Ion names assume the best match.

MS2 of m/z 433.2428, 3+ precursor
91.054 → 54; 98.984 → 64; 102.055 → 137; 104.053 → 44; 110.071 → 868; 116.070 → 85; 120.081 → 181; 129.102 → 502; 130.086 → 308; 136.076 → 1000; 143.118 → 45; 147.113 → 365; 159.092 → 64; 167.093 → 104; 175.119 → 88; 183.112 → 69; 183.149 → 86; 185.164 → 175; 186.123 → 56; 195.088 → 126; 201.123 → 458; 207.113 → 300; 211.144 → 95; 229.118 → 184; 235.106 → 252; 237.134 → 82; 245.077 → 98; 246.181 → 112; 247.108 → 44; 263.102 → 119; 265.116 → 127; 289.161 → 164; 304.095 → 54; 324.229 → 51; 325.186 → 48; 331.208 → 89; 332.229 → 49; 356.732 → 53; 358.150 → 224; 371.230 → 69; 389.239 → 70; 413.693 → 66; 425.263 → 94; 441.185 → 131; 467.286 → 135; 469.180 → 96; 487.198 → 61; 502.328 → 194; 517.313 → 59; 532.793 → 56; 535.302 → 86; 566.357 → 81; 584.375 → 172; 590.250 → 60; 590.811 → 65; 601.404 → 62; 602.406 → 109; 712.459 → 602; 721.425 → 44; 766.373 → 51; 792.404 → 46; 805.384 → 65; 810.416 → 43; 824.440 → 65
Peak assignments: 102.055 -> immonium E, 110.071 -> immonium H, 129.102 -> y(1)-H2O, 130.086 -> y(1)-NH3, 136.076 -> immonium Y, 147.113 -> y(1), 167.093 -> int. GH-CO, 183.149 -> int. PI-CO, 195.088 -> int. GH, 201.123 -> a(2), 211.144 -> int. PI, 229.118 -> b(2), 246.181 -> y(2), 324.229 -> int. PII, 356.732 -> y(6)^2, 358.150 -> int. YGH, 371.230 -> y(3)-H2O, 389.239 -> y(3), 425.263 -> y(7)^2, 467.286 -> int. PIIE(me), 502.328 -> y(4), 535.302 -> y(9)^2, 566.357 -> int. PIIE(me)V, 712.459 -> y(6)
Proposed sequence: VEYGHPIIE(me)VK, fairly high, 90%
PTMs: methylation on E9 | Formula: C61H96N14O17 | Calculated mass: 1296.7078 Da | Precursor error: -0.9 ppm | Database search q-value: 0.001 | Measured neutral mass: 1296.707 Da | Order not fixed by the main ion series: V1-E2, Y3-G4, P6-I7

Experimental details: The material is from Maribacter sp. MAR_2009_72. The digesting enzyme was trypsin. Instrument: Q Exactive HF (fragmentation by HCD).